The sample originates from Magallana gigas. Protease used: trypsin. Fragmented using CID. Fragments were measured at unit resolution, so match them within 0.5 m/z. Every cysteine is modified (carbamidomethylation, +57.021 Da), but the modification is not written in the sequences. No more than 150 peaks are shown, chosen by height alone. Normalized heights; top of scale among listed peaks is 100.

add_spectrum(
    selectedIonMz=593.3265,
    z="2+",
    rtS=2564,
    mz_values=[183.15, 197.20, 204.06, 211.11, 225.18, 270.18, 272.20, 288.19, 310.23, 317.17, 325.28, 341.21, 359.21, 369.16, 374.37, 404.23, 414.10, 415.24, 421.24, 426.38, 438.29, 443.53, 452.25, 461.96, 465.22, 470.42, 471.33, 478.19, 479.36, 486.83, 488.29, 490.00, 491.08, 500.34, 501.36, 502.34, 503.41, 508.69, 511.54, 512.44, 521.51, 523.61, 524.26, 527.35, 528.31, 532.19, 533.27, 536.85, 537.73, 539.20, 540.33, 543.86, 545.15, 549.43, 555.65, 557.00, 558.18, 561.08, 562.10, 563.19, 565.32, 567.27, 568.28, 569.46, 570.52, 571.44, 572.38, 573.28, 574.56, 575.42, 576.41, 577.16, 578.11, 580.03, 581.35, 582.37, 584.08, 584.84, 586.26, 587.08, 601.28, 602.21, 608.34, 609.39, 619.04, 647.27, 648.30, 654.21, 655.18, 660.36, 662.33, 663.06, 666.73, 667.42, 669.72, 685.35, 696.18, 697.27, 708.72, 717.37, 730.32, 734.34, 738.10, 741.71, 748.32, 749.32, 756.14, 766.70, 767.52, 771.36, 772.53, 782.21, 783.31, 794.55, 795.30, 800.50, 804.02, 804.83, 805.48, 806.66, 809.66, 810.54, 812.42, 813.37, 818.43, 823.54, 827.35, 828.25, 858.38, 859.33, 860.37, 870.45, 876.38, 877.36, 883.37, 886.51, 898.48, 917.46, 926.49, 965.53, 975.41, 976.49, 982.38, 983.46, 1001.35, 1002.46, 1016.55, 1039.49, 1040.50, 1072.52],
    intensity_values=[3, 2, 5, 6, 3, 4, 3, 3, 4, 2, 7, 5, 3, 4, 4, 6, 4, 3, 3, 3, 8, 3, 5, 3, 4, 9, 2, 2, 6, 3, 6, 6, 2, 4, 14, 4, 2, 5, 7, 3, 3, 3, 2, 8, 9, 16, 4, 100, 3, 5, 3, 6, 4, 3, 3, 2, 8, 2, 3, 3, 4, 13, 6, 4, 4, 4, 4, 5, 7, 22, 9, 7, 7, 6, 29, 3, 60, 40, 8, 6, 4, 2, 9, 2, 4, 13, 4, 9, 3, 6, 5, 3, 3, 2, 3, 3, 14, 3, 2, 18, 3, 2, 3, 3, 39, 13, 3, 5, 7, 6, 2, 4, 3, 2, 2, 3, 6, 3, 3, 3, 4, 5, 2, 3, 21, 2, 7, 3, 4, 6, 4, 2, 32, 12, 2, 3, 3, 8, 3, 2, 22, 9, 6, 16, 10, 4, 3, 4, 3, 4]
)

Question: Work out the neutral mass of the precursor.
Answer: From (m/z − 1.00728) × 2 we get 1184.638 Da.

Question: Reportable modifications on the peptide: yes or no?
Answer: No, nothing to report.

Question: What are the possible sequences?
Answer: LPVQTDSQGLK
Match probability: 99%

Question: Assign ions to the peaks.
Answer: 211.11 = b2; 310.23 = b3; 317.17 = y3; 421.24 = b4-NH3; 438.29 = b4; 532.19 = y5; 533.27 = y5 isotope; 536.85 = y10++; 539.20 = b5; 584.08 = precursor-H2O++; 647.27 = y6; 648.30 = y6 isotope; 654.21 = b6; 655.18 = b6 isotope; 730.32 = y7-H2O; 748.32 = y7; 749.32 = y7 isotope; 858.38 = y8-H2O; 876.38 = y8; 877.36 = y8 isotope; 926.49 = b9; 975.41 = y9; 976.49 = y9 isotope; 1039.49 = b10; 1040.50 = b10 isotope; 1072.52 = y10

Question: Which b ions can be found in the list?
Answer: b2, b3, b4, b5, b6, b9 and b10.

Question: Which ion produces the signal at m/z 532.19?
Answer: The signal at m/z 532.19 is annotated y5: the last 5 residues (SQGLK), charge 1+.

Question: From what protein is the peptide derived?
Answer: Agmatinase, mitochondrial (CGI_10012293, K1Q8V9), residues 44 to 54; number of other genes with the same peptide: 1.

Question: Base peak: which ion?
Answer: The signal at m/z 536.85 corresponds to y10++, namely the last 10 residues (PVQTDSQGLK), charge 2+.